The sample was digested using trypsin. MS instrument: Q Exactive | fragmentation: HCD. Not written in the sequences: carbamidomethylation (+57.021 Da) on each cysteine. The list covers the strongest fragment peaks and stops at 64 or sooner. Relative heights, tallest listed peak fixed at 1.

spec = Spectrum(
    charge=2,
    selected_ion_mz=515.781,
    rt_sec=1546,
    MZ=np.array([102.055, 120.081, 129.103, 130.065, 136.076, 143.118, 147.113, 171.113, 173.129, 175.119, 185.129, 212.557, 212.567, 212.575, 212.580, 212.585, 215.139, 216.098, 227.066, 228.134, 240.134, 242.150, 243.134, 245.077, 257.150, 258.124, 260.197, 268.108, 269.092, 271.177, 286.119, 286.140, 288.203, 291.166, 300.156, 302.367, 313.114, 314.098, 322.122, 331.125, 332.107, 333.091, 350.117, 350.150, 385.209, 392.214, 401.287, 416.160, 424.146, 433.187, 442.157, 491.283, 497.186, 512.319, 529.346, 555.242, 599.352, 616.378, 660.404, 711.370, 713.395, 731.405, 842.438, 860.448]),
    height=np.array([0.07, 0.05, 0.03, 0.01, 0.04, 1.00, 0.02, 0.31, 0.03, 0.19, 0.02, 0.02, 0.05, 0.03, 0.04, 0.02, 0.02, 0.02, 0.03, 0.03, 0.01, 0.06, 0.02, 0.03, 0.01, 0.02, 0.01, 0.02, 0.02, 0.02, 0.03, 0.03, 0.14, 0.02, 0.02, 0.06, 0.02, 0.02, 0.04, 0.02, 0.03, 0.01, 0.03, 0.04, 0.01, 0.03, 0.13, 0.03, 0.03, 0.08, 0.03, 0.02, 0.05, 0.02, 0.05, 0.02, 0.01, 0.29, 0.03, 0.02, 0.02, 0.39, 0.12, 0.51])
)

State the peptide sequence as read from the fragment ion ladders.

Neutral precursor mass: 1029.547 Da, from m/z 515.781 at charge 2+.

y series, reading in from the C-terminus, initial value water plus a proton (19.018):
y1 175.119: +156.101 = R
y2 288.203: +113.084 = L/I
y3 401.287: +113.084 = L/I
y4 529.346: +128.059 = Q
y5 616.378: +87.032 = S
y6 731.405: +115.027 = D
y7 860.448: +129.043 = E
Last y -> MH+ (whole peptide): 170.11 = a gap that fits A + V, or G + L/I (order open)

b ladder, starting at 1.007 for a proton, read from the N-terminus:
b2 171.113: +170.106 = a gap that fits A + V, or G + L/I (order open)
b3 300.156: +129.043 = E

Partial sequence: [gap 170.106]EDSQLLR. Each L may be isoleucine.

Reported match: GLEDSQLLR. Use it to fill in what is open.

GL accounts for the 170.106 gap (calc. 170.106).
Its calculated mass is 1029.545 Da, and the precursor gives 1029.547.

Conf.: near certain, 99%
Peaks accounted for: imm E at 102.055; a2 at 143.118; b2 at 171.113; y1 at 175.119; LE-CO internal at 215.139; SQ internal at 216.098; ED-H2O internal at 227.066; QL internal at 242.150; LE internal at 243.134; ED internal at 245.077; y2-NH3 at 271.177; y2 at 288.203; b3 at 300.156; DSQ-H2O internal at 313.114; EDS-H2O internal at 314.098; DSQ internal at 331.125; EDS internal at 332.107; y3 at 401.287; y4-NH3 at 512.319; y4 at 529.346; y5-NH3 at 599.352; y5 at 616.378; y6-H2O at 713.395; y6 at 731.405; y7-H2O at 842.438; y7 at 860.448